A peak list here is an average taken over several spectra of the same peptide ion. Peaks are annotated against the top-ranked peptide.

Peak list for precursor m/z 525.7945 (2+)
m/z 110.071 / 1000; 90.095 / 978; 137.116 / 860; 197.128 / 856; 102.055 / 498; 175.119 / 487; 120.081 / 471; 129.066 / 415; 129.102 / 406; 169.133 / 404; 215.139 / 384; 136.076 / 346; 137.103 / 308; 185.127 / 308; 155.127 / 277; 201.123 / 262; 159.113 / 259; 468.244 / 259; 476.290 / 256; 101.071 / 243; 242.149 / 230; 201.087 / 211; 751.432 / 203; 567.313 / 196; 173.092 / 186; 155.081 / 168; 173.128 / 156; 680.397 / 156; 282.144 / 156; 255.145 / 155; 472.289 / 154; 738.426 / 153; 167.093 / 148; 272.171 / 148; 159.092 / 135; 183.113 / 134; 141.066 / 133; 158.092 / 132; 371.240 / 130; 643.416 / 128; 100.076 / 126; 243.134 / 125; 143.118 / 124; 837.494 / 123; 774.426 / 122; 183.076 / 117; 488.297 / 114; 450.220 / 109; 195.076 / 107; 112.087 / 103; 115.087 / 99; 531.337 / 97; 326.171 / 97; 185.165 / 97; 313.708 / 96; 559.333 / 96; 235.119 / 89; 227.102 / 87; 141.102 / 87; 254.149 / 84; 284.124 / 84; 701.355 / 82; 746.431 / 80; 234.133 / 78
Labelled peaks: 185.127 is y1 +R[Label:13C(6)15N(4)], 242.149 is y2 +G, 468.244 is y4 +PE, 567.313 is y5 +V, 751.432 is y7 +AI, 201.087 is b2 +EA, 680.397 is b7, 183.076 is b2-18, 282.144 is b3-18, 102.055 is a1, 173.092 is a2
First choice: EAVAIVPEGR[Label:13C(6)15N(4)] (99%)
Modifications: a heavy SILAC label on R10; Calculated mass: 1049.5745 Da; Matched intensity: 17%; Species: Escherichia coli; Order not fixed by the main ion series: E1-A2, A4-I5

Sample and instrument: Species of origin: Escherichia coli. The fragments were produced by HCD.